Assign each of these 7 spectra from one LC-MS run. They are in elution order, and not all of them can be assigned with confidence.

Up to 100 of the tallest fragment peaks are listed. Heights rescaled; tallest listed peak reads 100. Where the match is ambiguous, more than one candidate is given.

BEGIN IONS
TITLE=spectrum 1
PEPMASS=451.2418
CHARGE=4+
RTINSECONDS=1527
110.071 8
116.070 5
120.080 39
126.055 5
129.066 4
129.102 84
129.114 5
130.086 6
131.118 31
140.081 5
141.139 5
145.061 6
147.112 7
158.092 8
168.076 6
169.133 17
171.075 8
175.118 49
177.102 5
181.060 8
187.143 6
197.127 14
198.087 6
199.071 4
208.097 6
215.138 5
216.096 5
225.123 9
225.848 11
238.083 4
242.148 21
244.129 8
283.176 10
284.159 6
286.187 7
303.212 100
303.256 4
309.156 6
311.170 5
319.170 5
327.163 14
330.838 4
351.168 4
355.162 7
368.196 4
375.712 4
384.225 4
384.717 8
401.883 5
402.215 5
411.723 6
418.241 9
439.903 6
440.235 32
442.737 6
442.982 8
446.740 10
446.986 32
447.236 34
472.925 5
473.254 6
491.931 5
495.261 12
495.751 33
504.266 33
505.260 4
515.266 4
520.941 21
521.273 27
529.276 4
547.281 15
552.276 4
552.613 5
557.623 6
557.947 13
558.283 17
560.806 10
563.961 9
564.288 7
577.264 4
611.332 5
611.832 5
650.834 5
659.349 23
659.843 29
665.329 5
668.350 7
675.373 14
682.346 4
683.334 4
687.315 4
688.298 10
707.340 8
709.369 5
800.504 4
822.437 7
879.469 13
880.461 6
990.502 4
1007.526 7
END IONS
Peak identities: none
Sequence: unknown

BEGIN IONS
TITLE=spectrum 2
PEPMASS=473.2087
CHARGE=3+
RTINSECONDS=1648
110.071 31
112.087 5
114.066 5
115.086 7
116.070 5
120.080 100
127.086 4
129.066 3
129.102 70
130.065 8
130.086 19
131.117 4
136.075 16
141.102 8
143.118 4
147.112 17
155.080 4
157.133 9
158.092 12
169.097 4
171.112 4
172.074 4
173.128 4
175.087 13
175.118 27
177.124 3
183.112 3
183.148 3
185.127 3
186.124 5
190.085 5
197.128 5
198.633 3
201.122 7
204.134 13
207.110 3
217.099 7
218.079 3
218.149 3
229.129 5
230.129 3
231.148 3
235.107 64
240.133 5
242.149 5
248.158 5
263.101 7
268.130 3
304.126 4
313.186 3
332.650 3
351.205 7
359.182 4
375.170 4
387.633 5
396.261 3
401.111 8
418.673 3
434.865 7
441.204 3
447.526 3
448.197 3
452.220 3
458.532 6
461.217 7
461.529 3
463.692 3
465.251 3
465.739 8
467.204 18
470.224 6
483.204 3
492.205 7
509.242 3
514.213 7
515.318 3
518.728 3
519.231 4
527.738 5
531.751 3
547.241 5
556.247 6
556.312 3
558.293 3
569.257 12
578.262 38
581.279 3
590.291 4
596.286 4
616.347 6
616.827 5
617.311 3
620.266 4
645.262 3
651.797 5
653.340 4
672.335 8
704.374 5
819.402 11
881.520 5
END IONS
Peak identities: {"y1 +K": 147.112, "y2 +T": 248.158, "y5 +GPI": 515.318, "y8^2 +EKE[Cation:Ca]": 470.224, "y9^2 +D": 527.738, "y10^2 +T": 578.262, "y11^2 +F": 651.797, "y11^3": 434.865, "b2 +DF": 263.101, "y1-H2O": 129.102, "y1-NH3": 130.086, "y2-NH3^2": 116.070, "y6-H2O^2": 332.650, "y8-H2O^2": 461.217, "y9-H2O^2": 518.728, "y10-H2O^2": 569.257, "a2": 235.107, "prec-H2O^3": 467.204, "imm. F": 120.080, "y9-H2O^2 M+1": 519.231}
Sequence: DFTDEKEGPITK with a calcium ion in place of two protons (+37.947 Da); the site is not settled (confidence 90%)
Protein: AT-rich interactive domain-containing protein 2 (ARID2, Q68CP9)
Residues: 1755-1766
Organism: Homo sapiens

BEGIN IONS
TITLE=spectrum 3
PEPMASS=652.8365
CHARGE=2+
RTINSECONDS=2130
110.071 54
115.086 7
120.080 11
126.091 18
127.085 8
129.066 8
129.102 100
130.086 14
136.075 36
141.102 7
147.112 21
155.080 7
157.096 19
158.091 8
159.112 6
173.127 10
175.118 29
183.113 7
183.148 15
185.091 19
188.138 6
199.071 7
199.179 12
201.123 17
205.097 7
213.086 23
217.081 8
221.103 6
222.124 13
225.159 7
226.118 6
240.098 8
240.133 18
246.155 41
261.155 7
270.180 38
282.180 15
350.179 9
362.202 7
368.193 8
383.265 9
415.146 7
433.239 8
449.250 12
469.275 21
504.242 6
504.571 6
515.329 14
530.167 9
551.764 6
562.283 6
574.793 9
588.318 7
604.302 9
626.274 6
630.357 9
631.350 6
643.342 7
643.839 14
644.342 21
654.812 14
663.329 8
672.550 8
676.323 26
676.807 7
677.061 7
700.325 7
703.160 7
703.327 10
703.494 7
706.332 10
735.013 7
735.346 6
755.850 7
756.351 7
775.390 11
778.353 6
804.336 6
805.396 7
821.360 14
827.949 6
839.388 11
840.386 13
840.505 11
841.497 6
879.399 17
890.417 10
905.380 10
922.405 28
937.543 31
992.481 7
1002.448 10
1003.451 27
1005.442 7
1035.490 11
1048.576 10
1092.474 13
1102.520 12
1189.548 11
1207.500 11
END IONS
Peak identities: {"y1 +K": 147.112, "y3 +K[Carbamyl]D": 433.239, "y4 +E": 562.283, "y6 +GS": 706.332, "y7 +D": 821.360, "y8 +T": 922.405, "y9 +L": 1035.490, "y10^2 +L": 574.793, "b2 +GV": 157.096, "b3 +L": 270.180, "b4 +L": 383.265, "y1-NH3": 130.086, "y7-NH3": 804.336, "y8-NH3": 905.380, "a2": 129.102, "prec-H2O^2": 643.839, "prec-H2O^2 M+1": 644.342}
Sequence: GVLLTDGSEK[Carbamyl]DK (confidence 90%)
Mods: carbamylation on K10
Molecular formula: C54H93N15O22
Calculated monoisotopic mass: 1303.6620 Da
Explained intensity: 26%
Bond coverage: 8 of 11
Protein: SWI/SNF-related matrix-associated actin-dependent regulator of chromatin subfamily A member 4 (SMARCA4, P51532)
Residues: 1015-1026
Organism: Homo sapiens
Residues whose order the peaks leave open: G1-V2, G7-S8, K10-D11

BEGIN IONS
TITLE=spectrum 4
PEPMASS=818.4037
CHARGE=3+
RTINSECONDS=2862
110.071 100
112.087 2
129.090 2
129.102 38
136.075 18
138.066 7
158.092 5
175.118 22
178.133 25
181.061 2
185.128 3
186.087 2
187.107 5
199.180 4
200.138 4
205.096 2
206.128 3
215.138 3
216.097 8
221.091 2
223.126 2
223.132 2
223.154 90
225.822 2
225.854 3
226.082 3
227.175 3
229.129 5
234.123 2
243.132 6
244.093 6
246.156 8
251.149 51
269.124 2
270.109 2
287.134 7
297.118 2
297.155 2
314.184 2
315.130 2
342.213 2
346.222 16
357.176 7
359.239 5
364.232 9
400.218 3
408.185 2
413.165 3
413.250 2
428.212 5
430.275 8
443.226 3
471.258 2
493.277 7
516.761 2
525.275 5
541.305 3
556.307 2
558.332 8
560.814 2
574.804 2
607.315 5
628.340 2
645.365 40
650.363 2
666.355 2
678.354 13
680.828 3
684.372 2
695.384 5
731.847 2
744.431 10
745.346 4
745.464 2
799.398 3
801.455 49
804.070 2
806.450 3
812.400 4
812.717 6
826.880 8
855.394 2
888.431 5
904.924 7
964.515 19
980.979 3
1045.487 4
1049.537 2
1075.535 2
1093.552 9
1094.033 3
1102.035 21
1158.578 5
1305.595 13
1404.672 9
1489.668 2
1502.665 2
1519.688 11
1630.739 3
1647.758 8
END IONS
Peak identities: {"y1 +R": 175.118, "y2 +A": 246.156, "y3 +L": 359.239, "y4 +A": 430.275, "y5 +Q": 558.332, "y6 +S": 645.365, "y7 +V": 744.431, "y8 +G": 801.455, "y9 +Y": 964.515, "y10 +E": 1093.552, "y12 +D[Dehydrated]D": 1305.595, "y13 +V": 1404.672, "y14 +D": 1519.688, "y15 +Q": 1647.758, "y16^2 +K": 888.431, "y18^2 +NA": 980.979, "y19^2 +E": 1045.487, "y20^2 +I": 1102.035, "y21^2 +I": 1158.578, "b2 +HI": 251.149, "b3 +I": 364.232, "b4 +E": 493.277, "b5 +N": 607.315, "b6 +A": 678.354, "b7 +K": 806.450, "b9 +QD": 1049.537, "b9^2": 525.275, "b10^2 +V": 574.804, "b12^2 +D[Dehydrated]D": 680.828, "b13 +E": 1489.668, "b13^2": 745.346, "b14^2 +Y": 826.880, "b15^2 +G": 855.394, "b16^2 +V": 904.924, "y1-NH3": 158.092, "y2-NH3": 229.129, "y3-NH3": 342.213, "y4-NH3": 413.250, "y5-NH3": 541.305, "y6-NH3": 628.340, "y6-H2O^2": 314.184, "y10-H2O": 1075.535, "y14-NH3": 1502.665, "y15-NH3": 1630.739, "b3-H2O": 346.222, "b9-NH3^2": 516.761, "a2": 223.154, "a6": 650.363, "prec-H2O^3": 812.400, "prec-NH3^3": 812.717, "int AL": 185.128, "int NA": 186.087, "int VS": 187.107, "int II-CO": 199.180, "int AK": 200.138, "int IE-CO": 215.138, "int SQ": 216.097, "int YG": 221.091, "int EN-H2O": 226.082, "int II": 227.175, "int IE": 243.132, "int EN": 244.093, "int SQA-H2O": 269.124, "int SQA": 287.134, "int ENA-H2O": 297.118, "int ENA": 315.130, "int IEN": 357.176, "int SQAL": 400.218, "int IENA": 428.212, "int ENAK": 443.226, "int KQDV": 471.258, "imm. H": 110.071, "imm. R-NH3": 112.087, "imm. Y": 136.075}
Sequence: HIIENAKQDVD[Dehydrated]DEYGVSQALAR (confidence 45%); alternatively HIIENAKQDVDD[Dehydrated]EYGVSQALAR (confidence 45%)
Same sequence; the site is what is uncertain.
Protein: SWI/SNF-related matrix-associated actin-dependent regulator of chromatin subfamily A member 4 (SMARCA4, P51532)
Residues: 705-726
Organism: Homo sapiens

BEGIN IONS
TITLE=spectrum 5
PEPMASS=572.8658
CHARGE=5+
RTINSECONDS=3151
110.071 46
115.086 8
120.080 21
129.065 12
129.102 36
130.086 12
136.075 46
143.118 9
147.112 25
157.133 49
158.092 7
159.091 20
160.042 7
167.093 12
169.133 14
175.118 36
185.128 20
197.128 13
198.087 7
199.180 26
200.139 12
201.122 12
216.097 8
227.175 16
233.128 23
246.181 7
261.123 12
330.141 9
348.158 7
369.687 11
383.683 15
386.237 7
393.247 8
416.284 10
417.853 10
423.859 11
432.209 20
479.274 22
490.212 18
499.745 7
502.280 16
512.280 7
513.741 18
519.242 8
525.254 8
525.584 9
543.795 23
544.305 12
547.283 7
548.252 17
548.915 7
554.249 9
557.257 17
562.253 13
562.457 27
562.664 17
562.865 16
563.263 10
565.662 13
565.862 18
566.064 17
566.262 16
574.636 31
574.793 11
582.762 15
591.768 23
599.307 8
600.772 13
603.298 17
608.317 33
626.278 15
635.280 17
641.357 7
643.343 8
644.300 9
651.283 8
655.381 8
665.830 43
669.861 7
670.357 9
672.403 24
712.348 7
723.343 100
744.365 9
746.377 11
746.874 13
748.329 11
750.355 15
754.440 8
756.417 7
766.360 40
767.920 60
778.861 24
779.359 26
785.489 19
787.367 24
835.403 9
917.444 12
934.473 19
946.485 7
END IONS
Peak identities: {"y1 +R": 175.118, "y4 +PVM": 502.280, "y6^2 +LR": 386.237, "y7^2 +W": 479.274, "y8^2 +E": 543.795, "y9^2 +E": 608.317, "y10^2 +D": 665.830, "y11^2 +D": 723.343, "y12^2 +Q": 787.367, "y12^3": 525.254, "b1 +[Carbamidomethyl]-A": 129.065, "b2 +S": 216.097, "b4 +HH": 490.212, "b5 +I": 603.298, "b6 +Y": 766.360, "b6^2": 383.683, "b7^2 +P": 432.209, "b8^2 +Y": 513.741, "b9^2 +S": 557.257, "b10^2 +S": 600.772, "y1-NH3": 158.092, "y5-NH3": 641.357, "y6-NH3": 754.440, "y9-H2O^2": 599.307, "y12-NH3^2": 778.861, "b2-H2O": 198.087, "b9-H2O^2": 548.252, "b10-H2O^2": 591.768, "b11-H2O^2": 635.280, "int PV-CO": 169.133, "int PV": 197.128, "int YP-CO": 233.128, "int YP": 261.123, "imm. H": 110.071, "imm. Y": 136.075, "imm. W": 159.091, "y12^3 M+1": 525.584, "y12-NH3^2 M+1": 779.359}
Sequence: [Carbamidomethyl]-ASHHIYPYSSSQDDEEWLRPVMR (confidence 80%); alternatively anything else (confidence 20%)

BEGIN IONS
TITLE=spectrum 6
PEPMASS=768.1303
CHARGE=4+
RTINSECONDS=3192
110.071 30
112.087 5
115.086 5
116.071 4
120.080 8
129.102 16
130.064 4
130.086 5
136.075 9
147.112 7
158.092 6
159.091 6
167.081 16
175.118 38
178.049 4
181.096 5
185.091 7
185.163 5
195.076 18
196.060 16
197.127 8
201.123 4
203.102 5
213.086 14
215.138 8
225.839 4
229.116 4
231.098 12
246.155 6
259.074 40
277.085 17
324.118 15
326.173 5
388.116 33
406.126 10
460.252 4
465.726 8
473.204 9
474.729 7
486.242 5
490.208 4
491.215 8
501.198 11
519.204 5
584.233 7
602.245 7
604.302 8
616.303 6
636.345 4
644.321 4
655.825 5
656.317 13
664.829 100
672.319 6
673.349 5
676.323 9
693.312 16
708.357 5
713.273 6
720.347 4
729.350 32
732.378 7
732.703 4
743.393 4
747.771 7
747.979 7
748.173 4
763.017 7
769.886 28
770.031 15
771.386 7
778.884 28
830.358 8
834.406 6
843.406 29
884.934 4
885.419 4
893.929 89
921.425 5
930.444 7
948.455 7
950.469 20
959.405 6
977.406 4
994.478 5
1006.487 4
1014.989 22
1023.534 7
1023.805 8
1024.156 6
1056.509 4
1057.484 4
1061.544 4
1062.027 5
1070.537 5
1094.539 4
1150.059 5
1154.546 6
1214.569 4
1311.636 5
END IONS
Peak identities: none
Sequence: not identified

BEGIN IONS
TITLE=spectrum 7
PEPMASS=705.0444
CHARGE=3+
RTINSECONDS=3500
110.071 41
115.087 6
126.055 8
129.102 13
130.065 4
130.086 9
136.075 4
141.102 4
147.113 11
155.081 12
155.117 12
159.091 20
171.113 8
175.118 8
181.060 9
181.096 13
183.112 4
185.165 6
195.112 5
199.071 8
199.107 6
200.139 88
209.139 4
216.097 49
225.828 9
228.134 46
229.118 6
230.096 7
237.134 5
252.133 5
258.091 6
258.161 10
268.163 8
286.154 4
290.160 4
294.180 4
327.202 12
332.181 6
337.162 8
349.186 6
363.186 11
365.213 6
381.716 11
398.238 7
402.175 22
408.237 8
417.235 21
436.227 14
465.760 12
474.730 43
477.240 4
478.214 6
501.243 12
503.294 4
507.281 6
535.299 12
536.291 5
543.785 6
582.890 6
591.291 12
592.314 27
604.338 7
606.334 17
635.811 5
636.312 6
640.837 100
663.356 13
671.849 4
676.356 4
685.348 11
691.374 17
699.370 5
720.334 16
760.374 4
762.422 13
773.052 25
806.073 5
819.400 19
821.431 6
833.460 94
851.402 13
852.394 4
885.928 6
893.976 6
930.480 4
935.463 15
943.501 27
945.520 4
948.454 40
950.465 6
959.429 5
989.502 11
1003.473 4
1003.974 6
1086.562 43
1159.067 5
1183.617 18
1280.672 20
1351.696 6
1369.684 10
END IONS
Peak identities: {"y1 +K": 147.113, "y3 +SE": 363.186, "y4 +D": 478.214, "y5 +I": 591.291, "y6 +E": 720.334, "y7 +V": 819.400, "y9 +GI": 989.502, "y10 +P": 1086.562, "y10^2": 543.785, "y11 +P": 1183.617, "y11^2": 592.314, "y12 +P": 1280.672, "y12^2": 640.837, "y13 +A": 1351.696, "y13^2": 676.356, "y17^2": 893.976, "y18^2 +V": 943.501, "b2 +[Carbamidomethyl]-AV": 228.134, "b3 +V": 327.202, "b4 +A": 398.238, "b6 +QH": 663.356, "b6^2": 332.181, "b7 +V": 762.422, "b7^2": 381.716, "b8 +A": 833.460, "b8^2": 417.235, "b9^2 +P": 465.760, "y1-H2O": 129.102, "y1-NH3": 130.086, "a2": 200.139, "prec-NH3^3": 699.370, "int PG": 155.081, "int VA": 171.113, "int PP": 195.112, "int HV-CO": 209.139, "int VE": 229.118, "int HV": 237.134, "int PPG": 252.133, "int VAP": 268.163, "int AQH": 337.162, "int PPPG": 349.186, "int VAQH": 436.227, "imm. H": 110.071}
Sequence: [Carbamidomethyl]-AVVAQHVAPPPGIVEIDSEK (confidence 65%); alternatively anything else (confidence 35%)

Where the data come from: Material from Homo sapiens was analysed. Structural study of the recombinant 13-subunit human PBAF chromatin remodeling complex bound to an in vitro acetylated nucleosome in the ADP-BeF3 state. Cross-linking mass spectrometry of the PBAF-nucleosome complex supported cryo-EM model building; the three runs are repeat injections of one cross-linked sample. Experimental condition: strain: Expi293F; material: purified recombinant PBAF complex bound to acetylated nucleosome; treatment: DSS cross-linking with ADP-BeF3. Digestion protease: trypsin. How were the spectra acquired? On Q Exactive, using HCD.